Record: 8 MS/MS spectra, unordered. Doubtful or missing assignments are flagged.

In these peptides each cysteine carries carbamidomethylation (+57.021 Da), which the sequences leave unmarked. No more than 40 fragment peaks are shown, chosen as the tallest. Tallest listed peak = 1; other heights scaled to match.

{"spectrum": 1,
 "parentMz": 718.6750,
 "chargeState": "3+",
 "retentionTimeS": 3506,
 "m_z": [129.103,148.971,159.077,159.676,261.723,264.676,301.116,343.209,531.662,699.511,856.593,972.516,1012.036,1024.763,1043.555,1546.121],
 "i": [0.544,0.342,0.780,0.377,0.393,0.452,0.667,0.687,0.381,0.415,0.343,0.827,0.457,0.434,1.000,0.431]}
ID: DANYSEATMKASGDGTLVPAR - 60%
Fragment annotation: y(11) (1043.555), y(10) (972.516), a(2) (159.077), y(3) (343.209), b(3) (301.116)

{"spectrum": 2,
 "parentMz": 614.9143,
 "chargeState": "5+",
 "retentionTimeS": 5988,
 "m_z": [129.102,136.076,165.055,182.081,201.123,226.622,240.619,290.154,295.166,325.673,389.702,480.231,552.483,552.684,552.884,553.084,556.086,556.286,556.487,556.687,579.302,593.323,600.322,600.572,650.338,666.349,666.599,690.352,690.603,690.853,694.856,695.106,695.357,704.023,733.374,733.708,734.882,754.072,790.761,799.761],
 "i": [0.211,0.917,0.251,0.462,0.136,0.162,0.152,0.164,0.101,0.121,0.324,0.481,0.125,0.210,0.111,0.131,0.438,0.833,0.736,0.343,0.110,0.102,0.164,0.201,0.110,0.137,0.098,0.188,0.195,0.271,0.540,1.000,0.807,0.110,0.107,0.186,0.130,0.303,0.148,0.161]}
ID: DRAHVAQLCEKAGLLQRALEHYTDLY - 90%
Bond coverage: 9 of 25
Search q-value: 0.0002
Fragment annotation: immonium Y (136.076), b(4) (480.231), y(1) (182.081), b(7)++ (389.702), b(20)+++ (754.072), b(12)++ isotope (690.853), b(12)++ (690.352), b(5)++ (290.154), b(21)+++ (799.761), b(4)++ (240.619), b(6)++ (325.673), b(6) (650.338), b(5) (579.302), y(2) (295.166)

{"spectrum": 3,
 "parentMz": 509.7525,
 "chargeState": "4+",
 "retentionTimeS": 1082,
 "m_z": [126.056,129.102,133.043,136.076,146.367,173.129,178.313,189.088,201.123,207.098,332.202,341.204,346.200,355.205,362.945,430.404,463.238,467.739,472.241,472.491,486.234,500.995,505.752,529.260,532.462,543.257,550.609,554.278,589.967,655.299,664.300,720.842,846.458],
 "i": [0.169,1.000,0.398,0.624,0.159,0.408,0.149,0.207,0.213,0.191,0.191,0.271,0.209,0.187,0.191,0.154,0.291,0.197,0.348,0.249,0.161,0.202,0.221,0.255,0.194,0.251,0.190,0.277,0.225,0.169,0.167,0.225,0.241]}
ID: DKKHSISECPNKKNYTS - 90%
Bond coverage: 5 of 16
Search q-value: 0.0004
Fragment annotation: immonium Y (136.076), immonium C(cam) (133.043), b(8)++ (463.238), b(9)++ (543.257), y(12)++ (720.842), b(6)-H2O++ (346.200), y(2)-H2O (189.088), y(8)-NH3++ (467.739), y(2) (207.098), b(6)++ (355.205), y(11)-H2O++ (655.299), y(11)++ (664.300)

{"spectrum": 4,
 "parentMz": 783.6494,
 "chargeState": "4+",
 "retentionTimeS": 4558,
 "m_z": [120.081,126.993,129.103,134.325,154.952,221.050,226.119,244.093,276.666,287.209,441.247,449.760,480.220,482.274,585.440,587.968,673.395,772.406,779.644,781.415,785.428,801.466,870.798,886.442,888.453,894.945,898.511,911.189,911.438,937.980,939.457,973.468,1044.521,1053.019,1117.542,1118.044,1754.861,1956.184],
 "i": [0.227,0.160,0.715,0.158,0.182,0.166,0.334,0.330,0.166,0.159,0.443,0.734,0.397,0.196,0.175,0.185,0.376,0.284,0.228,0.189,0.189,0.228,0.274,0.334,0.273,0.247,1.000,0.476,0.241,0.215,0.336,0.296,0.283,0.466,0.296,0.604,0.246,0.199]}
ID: DQVHPDDVEKVREQLSTQEPQNTGRIL - 90%
Bond coverage: 7 of 26
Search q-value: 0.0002
Fragment annotation: y(8) (898.511), y(8)++ (449.760), b(19)++ isotope (1118.044), b(18)++ (1053.019), y(8)-NH3++ (441.247), b(4) (480.220), y(6) (673.395), int(PQ) (226.119), b(15)-NH3++ (886.442), b(2) (244.093), b(19)++ (1117.542), b(15)++ (894.945), y(7) (801.466)

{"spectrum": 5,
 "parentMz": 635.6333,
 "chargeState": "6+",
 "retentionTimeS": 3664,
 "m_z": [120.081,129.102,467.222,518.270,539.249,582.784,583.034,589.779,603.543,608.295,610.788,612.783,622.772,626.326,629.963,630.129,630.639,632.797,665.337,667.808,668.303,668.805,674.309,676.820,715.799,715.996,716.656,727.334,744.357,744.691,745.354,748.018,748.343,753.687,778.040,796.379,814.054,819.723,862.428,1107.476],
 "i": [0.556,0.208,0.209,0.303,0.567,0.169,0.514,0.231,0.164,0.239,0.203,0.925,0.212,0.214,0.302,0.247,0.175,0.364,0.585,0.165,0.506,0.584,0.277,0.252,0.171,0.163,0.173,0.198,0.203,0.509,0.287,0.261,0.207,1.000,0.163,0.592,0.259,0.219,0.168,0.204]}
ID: DSRLSDTNSMHGEGSSKREALPTQFGSHMFQSRQ - 90%
Bond coverage: 14 of 33
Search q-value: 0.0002
Fragment annotation: b(21)+++ (753.687), y(10)++ (612.783), y(6) (796.379), y(5) (665.337), y(11)-NH3++ isotope (668.805), y(9)++ (539.249), immonium F (120.081), y(11)-NH3++ (668.303), prec-NH3^6 (632.797), y(4) (518.270), b(6) (674.309), y(11)++ (676.820), b(23)+++ (819.723), b(11)++ (622.772), y(7)++ (467.222), b(10) (1107.476), y(12)++ (727.334), b(13)++ (715.799), y(11)-H2O++ (667.808), b(20)+++ (715.996)

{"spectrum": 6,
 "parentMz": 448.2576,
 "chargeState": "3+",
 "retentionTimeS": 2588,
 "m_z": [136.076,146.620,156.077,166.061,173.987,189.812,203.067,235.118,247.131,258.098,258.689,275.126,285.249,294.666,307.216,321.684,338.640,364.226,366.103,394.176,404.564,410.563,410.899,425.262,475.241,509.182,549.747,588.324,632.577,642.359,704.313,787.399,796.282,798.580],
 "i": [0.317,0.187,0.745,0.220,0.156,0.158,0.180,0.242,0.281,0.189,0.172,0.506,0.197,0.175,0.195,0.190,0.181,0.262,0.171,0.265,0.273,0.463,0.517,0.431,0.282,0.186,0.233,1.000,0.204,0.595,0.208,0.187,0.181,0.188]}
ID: DRKLEIYHRI - 90%
Bond coverage: 3 of 9
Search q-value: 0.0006
Fragment annotation: y(4) (588.324), b(5) (642.359), y(3) (425.262), immonium Y (136.076), b(5)++ (321.684), y(4)++ (294.666)

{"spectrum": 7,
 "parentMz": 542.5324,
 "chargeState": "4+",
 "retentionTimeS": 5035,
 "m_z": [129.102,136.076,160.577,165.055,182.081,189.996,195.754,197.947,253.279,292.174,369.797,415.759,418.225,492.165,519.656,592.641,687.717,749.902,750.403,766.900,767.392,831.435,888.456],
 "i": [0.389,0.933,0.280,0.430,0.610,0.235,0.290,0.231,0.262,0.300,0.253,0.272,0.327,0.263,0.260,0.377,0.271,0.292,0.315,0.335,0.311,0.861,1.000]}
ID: DKAVWKCLVNRGAYNPLY - 90%
Bond coverage: 4 of 17
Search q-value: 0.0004
Fragment annotation: immonium Y (136.076), b(14)++ (831.435), y(1) (182.081), b(15)+++ (592.641), b(13)++ isotope (750.403), b(13)++ (749.902)

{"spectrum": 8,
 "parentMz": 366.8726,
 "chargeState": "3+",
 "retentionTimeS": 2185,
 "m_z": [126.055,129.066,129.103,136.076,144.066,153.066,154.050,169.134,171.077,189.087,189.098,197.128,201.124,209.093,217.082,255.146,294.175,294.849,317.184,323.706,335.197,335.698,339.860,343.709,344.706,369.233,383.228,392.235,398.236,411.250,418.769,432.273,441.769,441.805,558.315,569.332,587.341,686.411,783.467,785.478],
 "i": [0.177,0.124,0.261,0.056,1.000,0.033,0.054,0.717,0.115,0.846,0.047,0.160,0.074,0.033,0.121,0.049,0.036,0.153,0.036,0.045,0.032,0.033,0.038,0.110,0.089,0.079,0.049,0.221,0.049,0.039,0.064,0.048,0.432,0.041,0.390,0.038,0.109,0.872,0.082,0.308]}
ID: DTPVKFRHV - 99%
Bond coverage: 6 of 8
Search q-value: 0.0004
Fragment annotation: y(5) (686.411), a(2) (189.087), int(PV-CO) (169.134), y(7)++ (441.769), y(4) (558.315), y(6) (785.478), int(PV) (197.128), y(7)+++ (294.849), b(2) (217.082), y(5)++ (343.709), y(2) (255.146), int(KFR) (432.273), y(3) (411.250), int(KFRH) (569.332), y(5)-NH3++ (335.197)

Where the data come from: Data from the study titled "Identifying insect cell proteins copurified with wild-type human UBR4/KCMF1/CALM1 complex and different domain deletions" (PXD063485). Sample from Trichoplusia ni. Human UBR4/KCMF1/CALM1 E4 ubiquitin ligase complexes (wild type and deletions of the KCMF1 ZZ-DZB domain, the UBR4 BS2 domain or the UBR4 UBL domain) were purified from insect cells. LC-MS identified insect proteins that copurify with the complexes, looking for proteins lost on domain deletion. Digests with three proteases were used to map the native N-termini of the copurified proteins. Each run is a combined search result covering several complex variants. Sample details: strain: High Five cells; material: purified recombinant human UBR4/KCMF1/CALM1 complex with copurified insect proteins; extract: HisTrap affinity and size-exclusion purification. Protease used: Asp-N. The mass spectrometer used was Orbitrap Exploris 480, with HCD as the fragmentation method.